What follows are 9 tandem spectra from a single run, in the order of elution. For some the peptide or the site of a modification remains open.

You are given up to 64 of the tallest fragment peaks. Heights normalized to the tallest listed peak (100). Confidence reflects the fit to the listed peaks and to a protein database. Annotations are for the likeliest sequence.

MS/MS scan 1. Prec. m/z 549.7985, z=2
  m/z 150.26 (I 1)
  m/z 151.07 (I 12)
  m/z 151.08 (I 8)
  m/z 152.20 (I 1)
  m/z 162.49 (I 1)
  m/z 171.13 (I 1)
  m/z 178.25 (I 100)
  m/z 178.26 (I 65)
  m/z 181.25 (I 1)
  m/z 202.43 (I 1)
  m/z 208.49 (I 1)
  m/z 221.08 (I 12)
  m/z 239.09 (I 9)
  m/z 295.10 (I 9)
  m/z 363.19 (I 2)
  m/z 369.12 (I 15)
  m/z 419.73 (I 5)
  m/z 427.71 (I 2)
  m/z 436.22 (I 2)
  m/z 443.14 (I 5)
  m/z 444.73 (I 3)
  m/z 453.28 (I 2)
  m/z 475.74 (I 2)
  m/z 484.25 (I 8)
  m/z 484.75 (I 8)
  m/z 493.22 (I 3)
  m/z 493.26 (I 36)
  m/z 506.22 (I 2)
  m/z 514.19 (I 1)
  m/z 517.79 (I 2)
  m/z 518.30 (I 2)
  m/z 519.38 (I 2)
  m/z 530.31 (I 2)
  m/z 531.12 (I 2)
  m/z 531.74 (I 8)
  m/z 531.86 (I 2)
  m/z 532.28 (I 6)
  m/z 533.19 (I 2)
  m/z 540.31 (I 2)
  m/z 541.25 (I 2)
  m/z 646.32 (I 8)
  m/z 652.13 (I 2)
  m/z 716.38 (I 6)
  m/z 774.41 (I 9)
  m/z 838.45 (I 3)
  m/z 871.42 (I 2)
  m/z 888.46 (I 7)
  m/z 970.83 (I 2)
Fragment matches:
b7(2+) 419.73
y7-17(2+) 436.22
y7(2+) 444.73
b4 453.28
b8-17(2+) 475.74
b8(2+) 484.25
y8-17(2+) 484.75
y8(2+) 493.26
y4 532.28
y5 646.32
y6 774.41
b7 838.45
y7-17 871.42
y7 888.46
Shortlist:
1. LPNKNRDEL: 99%

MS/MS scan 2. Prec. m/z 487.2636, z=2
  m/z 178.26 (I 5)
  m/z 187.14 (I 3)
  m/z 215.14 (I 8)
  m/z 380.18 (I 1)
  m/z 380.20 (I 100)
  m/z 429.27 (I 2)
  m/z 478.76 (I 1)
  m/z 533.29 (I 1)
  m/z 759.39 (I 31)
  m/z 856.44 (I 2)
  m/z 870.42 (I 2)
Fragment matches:
a2 187.14
b2 215.14
y7(2+) 380.20
y5 533.29
y7 759.39
b8 856.44
Shortlist:
1. LTPEEKSAV: 90%

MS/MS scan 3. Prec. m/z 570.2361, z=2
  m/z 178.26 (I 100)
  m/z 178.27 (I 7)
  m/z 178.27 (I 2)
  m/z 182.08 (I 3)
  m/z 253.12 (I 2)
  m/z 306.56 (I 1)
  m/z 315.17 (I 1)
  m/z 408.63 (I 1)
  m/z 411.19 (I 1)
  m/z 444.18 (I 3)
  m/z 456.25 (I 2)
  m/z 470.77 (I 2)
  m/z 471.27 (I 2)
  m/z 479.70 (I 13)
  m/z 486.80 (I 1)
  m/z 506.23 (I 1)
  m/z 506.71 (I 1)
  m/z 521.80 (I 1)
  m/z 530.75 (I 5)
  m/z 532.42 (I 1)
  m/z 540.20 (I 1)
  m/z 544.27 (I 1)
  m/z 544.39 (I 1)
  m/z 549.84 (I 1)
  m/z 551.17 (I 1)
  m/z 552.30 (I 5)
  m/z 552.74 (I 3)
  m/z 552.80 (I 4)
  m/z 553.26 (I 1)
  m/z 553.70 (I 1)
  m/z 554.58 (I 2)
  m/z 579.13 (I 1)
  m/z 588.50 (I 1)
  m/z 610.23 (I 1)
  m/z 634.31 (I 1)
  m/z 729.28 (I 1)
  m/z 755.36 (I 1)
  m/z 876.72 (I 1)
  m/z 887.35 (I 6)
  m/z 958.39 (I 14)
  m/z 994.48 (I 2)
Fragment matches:
y1 182.08
y2 253.12
y4 411.19
b8(2+) 444.18
b9(2+) 479.70
b6 729.28
b8 887.35
b9 958.39
Shortlist:
1. HTDPDYSAAY: 70%

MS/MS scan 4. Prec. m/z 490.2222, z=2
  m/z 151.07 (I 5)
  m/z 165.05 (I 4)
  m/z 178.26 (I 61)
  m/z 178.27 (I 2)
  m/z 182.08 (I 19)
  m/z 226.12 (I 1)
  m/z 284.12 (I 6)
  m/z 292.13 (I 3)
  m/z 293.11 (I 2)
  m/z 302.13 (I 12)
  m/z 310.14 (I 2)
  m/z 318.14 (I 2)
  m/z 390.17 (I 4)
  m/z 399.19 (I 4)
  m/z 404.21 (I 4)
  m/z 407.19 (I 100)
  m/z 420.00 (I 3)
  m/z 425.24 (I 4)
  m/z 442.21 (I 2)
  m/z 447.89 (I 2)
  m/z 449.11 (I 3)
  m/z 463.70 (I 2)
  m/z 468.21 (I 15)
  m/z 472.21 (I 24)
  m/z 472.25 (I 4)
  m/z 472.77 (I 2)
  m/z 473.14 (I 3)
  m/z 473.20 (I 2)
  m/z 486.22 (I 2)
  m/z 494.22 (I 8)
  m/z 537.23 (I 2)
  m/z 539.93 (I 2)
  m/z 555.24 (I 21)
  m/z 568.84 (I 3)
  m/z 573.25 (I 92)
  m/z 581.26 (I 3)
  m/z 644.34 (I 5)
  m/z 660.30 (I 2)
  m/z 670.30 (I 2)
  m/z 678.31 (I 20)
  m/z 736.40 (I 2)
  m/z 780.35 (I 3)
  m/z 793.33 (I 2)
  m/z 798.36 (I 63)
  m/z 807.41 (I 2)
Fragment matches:
y1 182.08
int. PQ 226.12
b3-18 284.12
y2-18 292.13
y2-17 293.11
b3 302.13
y2 310.14
y3-17 390.17
b4 399.19
y3 407.19
b5-18 468.21
b5 486.22
y4 494.22
b6-18 555.24
b6 573.25
y5 581.26
y6-18 660.30
b7 670.30
y6 678.31
b8-18 780.35
y7 793.33
b8 798.36
Shortlist:
1. VSDPSSPQY: 99%

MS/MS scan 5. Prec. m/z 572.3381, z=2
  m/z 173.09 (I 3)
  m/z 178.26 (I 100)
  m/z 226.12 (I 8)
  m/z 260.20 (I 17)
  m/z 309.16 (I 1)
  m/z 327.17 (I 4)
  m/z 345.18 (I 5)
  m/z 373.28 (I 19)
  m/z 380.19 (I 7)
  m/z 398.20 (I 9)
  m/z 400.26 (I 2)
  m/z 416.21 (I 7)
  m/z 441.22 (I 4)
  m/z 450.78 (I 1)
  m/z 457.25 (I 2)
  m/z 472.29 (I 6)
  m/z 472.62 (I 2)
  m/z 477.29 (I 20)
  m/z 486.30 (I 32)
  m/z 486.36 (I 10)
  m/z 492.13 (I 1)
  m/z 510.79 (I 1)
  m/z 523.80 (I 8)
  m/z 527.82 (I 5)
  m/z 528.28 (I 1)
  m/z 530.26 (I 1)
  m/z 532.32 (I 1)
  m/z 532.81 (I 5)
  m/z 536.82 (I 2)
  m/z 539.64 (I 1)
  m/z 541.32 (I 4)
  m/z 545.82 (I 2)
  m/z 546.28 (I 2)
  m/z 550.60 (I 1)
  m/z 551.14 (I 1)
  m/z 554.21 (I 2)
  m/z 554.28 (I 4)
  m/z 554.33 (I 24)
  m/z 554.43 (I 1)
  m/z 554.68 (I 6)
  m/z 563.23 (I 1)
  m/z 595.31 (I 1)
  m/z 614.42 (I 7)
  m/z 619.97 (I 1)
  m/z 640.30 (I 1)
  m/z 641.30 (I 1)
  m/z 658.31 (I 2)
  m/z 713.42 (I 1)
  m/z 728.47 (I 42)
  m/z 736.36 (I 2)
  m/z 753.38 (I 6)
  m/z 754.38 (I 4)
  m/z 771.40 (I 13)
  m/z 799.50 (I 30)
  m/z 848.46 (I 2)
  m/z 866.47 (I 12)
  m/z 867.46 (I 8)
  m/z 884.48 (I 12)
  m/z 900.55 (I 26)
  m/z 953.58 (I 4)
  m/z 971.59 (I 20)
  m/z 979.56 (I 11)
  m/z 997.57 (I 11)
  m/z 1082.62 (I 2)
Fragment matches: none
Shortlist: not identified

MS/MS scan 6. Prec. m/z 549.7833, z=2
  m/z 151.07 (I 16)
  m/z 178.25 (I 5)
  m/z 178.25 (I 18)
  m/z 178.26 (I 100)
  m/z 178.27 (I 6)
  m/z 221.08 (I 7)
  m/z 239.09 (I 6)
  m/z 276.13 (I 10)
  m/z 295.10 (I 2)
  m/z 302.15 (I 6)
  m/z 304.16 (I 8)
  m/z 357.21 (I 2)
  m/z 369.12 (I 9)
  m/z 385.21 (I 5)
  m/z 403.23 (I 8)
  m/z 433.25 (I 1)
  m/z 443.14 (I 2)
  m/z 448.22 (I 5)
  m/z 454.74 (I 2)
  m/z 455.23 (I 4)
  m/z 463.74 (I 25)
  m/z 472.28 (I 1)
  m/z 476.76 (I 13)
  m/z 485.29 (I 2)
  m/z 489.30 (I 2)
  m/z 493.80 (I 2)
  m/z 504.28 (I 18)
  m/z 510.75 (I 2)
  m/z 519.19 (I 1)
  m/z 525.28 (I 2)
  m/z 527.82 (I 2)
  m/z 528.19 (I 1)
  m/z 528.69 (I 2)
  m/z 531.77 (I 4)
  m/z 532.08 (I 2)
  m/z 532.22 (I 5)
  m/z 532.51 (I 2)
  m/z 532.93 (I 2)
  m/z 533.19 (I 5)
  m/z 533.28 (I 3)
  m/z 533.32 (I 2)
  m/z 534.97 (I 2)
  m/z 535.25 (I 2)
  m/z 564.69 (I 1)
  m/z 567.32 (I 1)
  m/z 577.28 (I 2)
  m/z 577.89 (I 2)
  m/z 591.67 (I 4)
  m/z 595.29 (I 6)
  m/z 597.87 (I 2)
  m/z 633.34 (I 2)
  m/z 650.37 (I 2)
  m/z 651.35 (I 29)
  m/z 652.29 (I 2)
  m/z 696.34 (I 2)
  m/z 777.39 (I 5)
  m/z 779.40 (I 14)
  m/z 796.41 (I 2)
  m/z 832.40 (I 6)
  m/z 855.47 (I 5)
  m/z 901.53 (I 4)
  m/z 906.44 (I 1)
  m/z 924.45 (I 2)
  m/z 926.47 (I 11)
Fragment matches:
b3-18 302.15
y2 304.16
y3 403.23
b4 448.22
y7-18(2+) 454.74
y7-17(2+) 455.23
y7(2+) 463.74
y4 504.28
b5-18 577.28
b5 595.29
y5-18 633.34
y5 651.35
b6 696.34
b7-18 777.39
y6 779.40
b8-18 906.44
b8 924.45
y7 926.47
Shortlist:
1. ATFQFTVER: 99%

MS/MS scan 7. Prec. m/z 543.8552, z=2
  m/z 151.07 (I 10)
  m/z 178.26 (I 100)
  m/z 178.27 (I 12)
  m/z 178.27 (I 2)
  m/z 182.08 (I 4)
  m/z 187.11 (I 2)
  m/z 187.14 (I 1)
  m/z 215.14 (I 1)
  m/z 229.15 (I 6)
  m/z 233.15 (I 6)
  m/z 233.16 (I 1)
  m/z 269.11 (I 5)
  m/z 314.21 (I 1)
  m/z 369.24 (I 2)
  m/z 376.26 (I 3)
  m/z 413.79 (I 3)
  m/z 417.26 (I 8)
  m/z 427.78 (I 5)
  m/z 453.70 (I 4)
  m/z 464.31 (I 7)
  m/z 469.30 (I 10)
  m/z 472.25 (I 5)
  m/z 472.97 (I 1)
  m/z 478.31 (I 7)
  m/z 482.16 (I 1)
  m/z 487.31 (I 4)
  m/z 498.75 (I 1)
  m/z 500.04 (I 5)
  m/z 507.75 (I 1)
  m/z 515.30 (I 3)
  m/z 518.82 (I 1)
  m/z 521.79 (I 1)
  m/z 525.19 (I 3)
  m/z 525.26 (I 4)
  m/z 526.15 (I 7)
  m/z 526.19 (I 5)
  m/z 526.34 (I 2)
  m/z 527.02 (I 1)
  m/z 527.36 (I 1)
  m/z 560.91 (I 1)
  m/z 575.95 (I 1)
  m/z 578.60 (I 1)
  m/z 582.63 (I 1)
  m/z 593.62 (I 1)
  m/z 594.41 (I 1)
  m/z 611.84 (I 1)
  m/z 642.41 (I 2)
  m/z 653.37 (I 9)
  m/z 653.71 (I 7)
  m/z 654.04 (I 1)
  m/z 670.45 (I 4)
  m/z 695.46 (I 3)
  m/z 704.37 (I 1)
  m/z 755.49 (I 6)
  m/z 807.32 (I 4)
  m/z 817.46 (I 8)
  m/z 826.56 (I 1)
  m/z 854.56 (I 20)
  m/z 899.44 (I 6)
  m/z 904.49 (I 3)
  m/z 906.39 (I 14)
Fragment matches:
y2-18 215.14
y2 233.15
a2 233.16
y3-18 314.21
b6-18(2+) 369.24
y7(2+) 413.79
b3 417.26
b7(2+) 427.78
b8-18(2+) 469.30
b8(2+) 478.31
b5 642.41
y6 670.45
b6 755.49
y7 826.56
b7 854.56
Shortlist:
1. FIRPKLVTI: 99%

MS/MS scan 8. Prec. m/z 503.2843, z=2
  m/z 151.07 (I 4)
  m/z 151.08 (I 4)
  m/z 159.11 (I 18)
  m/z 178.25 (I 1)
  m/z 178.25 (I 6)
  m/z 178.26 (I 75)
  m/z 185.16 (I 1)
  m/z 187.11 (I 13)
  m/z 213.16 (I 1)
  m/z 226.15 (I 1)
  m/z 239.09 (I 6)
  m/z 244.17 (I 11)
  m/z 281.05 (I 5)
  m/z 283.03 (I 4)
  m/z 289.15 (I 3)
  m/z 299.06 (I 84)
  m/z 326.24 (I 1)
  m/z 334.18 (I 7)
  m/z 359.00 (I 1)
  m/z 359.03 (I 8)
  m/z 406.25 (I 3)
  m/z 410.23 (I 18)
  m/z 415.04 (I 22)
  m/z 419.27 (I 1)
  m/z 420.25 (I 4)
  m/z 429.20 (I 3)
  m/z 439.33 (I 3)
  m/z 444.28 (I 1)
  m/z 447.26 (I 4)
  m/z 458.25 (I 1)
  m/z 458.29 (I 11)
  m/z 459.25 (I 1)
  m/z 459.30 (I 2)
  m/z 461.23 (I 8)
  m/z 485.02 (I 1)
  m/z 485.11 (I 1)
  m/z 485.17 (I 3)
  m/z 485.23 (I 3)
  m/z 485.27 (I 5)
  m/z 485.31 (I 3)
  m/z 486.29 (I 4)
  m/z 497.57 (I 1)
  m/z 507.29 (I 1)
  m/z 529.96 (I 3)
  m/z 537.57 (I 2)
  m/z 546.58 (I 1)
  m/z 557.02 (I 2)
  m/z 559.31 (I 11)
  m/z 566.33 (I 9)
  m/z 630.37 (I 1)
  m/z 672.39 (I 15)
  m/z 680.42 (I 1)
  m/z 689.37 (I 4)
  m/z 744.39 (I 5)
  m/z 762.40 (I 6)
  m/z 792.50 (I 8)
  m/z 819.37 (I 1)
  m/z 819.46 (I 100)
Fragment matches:
a2 159.11
b2 187.11
y2-18 226.15
y2 244.17
b3 334.18
y7(2+) 410.23
a4 419.27
y4 444.28
b4 447.26
y5 559.31
y6 672.39
b7-18 744.39
b7 762.40
y7 819.46
Shortlist:
1. SVFIDSIPK: 99%

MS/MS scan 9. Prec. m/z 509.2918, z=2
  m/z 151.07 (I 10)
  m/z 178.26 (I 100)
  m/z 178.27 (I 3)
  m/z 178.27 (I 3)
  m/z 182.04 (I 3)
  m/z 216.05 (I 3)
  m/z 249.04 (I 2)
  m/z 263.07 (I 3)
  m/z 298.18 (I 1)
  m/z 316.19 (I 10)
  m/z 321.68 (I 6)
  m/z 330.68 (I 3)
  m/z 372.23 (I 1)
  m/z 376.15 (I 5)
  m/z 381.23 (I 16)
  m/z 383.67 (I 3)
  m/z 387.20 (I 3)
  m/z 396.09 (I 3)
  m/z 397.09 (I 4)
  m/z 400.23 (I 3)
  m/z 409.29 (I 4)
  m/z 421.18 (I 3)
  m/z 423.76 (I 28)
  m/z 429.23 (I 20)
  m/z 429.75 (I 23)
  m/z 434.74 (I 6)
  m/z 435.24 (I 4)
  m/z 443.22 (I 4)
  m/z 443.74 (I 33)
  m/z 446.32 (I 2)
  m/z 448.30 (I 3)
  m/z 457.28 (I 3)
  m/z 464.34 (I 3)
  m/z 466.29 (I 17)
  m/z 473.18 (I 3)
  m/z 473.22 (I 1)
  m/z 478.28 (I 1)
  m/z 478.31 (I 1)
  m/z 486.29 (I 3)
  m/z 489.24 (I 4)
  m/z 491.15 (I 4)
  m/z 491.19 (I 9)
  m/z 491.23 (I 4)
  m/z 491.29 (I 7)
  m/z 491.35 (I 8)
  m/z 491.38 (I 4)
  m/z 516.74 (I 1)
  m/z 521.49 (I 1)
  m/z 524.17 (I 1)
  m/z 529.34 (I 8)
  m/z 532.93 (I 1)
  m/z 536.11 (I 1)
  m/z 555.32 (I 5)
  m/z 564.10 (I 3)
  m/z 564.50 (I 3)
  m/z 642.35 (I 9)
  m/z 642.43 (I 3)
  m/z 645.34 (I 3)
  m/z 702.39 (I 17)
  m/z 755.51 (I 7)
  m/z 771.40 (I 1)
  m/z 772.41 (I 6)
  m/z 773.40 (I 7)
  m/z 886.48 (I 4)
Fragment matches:
b2 263.07
b3 376.15
b6(2+) 387.20
b7-18(2+) 434.74
b7-17(2+) 435.24
b7(2+) 443.74
b4 489.24
y4 529.34
y5 642.43
b5 645.34
y6 755.51
b6 773.40
b7 886.48
Shortlist:
1. DM[Oxidation]LIRQLL: 99%

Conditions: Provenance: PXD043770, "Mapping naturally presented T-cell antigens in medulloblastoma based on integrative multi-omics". The biological material was derived from Homo sapiens. Sample conditions: material: brain tumor tissue; clinical group: medulloblastoma; extract: HLA class I immunoprecipitation (W6/32). Was there a digestion step? No, the peptides were measured without protease treatment. The instrument in this experiment was Orbitrap Fusion Lumos; ions were fragmented by CID.